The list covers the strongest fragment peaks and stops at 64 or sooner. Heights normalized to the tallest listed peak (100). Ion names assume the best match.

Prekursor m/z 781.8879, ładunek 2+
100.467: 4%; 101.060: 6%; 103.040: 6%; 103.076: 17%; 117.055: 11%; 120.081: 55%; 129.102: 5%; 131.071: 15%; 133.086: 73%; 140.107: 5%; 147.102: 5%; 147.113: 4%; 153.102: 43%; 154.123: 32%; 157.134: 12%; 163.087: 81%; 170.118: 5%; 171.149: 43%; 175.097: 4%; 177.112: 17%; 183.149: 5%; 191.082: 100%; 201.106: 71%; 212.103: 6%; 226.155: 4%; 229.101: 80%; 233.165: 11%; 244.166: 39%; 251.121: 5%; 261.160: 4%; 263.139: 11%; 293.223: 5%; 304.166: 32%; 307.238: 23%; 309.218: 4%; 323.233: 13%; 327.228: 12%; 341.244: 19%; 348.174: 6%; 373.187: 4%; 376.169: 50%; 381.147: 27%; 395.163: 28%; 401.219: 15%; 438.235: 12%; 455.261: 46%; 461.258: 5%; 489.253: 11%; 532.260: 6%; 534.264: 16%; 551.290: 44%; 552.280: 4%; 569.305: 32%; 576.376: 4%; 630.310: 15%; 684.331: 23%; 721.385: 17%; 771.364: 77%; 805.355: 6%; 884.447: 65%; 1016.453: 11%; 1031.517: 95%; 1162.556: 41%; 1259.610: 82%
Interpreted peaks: 147.113 [y1] | 244.166 [y2] | 455.261 [y4] | 569.305 [y5] | 684.331 [y6] | 771.364 [y7] | 884.447 [y8] | 1031.517 [y9] | 1162.556 [y10] | 1259.610 [y11] | 630.310 [y11^2] | 191.082 [b1] | 304.166 [b2] | 401.219 [b3] | 532.260 [b4] | 129.102 [y1-H2O] | 226.155 [y2-H2O] | 438.235 [y4-NH3] | 552.280 [y5-NH3] | 163.087 [a1] | 201.106 [int PM-CO] | 212.103 [int NP] | 229.101 [int PM] | 233.165 [int FL-CO] | 261.160 [int FL] | 376.169 [int PMF] | 489.253 [int LPMF] | 120.081 [immonium F]
Best candidate: [Carbamyl]-FLPMFLSDNPNPK 0.90
Chemical formula: C72H107N17O20S; Error: +0.9 ppm; Backbone bonds with an ion: 11 of 12; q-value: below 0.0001; Source protein: NPC intracellular cholesterol transporter 1 (Npc1, O35604); Precursor neutral mass: 1561.761 Da

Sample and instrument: Organism: Mus musculus. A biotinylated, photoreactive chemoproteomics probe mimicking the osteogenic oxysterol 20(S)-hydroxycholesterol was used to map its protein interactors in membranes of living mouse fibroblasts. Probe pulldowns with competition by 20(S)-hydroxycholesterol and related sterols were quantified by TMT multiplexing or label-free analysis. Conditions of this sample: strain: NIH3T3; material: cell lysate; extract: biotinylated 20(S)-hydroxycholesterol probe pulldown. The digestion used trypsin. For these spectra the fragmentation method was HCD.